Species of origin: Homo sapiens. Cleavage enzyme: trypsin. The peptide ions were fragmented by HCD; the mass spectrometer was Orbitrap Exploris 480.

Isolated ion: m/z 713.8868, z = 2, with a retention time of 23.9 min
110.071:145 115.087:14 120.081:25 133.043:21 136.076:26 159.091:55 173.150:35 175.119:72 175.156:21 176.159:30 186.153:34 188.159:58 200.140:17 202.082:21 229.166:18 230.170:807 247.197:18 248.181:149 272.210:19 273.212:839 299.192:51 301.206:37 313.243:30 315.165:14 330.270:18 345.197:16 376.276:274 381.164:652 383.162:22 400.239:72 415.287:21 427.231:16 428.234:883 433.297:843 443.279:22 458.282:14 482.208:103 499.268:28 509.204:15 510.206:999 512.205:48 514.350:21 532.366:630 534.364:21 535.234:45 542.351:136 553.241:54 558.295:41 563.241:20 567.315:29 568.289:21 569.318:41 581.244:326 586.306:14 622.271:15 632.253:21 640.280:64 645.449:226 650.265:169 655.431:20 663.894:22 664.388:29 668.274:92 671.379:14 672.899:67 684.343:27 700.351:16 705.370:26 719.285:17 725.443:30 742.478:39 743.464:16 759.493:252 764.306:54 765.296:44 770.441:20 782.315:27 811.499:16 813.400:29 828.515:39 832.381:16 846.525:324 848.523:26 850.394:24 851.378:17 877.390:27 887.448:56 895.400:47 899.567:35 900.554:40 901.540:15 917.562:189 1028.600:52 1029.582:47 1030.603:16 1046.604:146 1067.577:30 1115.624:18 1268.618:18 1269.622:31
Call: (+229.16)-C(+47.98)EASNIVGK(+229.16)
Chance of being right: 0.90
Elemental formula: C53[13C]8H105N13[15N]2O21S | Monoisotopic mass: 1425.7539 Da | Share of listed intensity explained: 62% | Cleavages seen: 8 of 8 | Protein match: Cell adhesion molecule 1 (CADM1, Q9BY67) | Protein's organism: Homo sapiens | Stretches of unproven order: none
Marked peaks: 376.276 y1, 433.297 y2, 532.366 y3, 645.449 y4, 759.493 y5, 846.525 y6, 917.562 y7, 1046.604 y8, 381.164 b1, 510.206 b2, 581.244 b3, 668.274 b4, 782.315 b5, 895.400 b6, 415.287 y2-H2O, 828.515 y6-H2O, 1028.600 y8-H2O, 1029.582 y8-NH3, 650.265 b4-H2O, 764.306 b5-H2O, 765.296 b5-NH3, 877.390 b6-H2O, 482.208 a2, 640.280 a4, 705.370 parent-NH3^2, 202.082 internal SN, 315.165 internal SNI, 230.170 tag ion